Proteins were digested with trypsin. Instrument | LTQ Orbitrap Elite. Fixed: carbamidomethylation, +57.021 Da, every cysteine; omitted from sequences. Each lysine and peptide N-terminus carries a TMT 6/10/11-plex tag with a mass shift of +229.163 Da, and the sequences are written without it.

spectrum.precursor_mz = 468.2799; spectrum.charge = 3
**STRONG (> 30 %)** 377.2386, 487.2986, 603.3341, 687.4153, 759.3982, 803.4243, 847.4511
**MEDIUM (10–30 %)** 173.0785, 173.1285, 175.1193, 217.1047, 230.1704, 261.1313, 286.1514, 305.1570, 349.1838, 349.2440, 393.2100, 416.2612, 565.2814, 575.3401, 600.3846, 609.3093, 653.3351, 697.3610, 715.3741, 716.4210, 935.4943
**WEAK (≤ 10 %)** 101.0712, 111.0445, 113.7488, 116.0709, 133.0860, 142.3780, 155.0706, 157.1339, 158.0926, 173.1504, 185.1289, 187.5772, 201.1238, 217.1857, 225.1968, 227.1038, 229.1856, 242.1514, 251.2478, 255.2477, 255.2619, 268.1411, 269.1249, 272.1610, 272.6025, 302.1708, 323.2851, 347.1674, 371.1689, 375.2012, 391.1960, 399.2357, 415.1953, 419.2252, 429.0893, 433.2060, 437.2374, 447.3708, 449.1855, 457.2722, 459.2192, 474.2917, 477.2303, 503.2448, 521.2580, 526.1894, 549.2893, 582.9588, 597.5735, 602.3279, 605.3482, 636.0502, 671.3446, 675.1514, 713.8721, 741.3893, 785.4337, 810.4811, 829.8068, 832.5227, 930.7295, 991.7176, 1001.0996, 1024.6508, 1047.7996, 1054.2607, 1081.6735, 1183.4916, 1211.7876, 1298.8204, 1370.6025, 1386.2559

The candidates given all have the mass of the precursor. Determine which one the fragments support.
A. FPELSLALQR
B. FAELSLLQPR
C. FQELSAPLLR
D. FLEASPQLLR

(A)

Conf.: 99%
Interpreted peaks:
- b1, 377.2386
- b3, 603.3341
- y4, 487.2986
- y6, 687.4153
- a3, 575.3401
- cleaved tag, 230.1704
- y1, 175.1193
- y2-NH3, 286.1514
- a1, 349.2440
- y5, 600.3846
- y3, 416.2612
- b4, 716.4210
- b5-H2O, 785.4337
- imm(Q), 101.0712
- b2, 474.2917
- y3-NH3, 399.2357
- internal SLA, 272.1610
- y1-NH3, 158.0926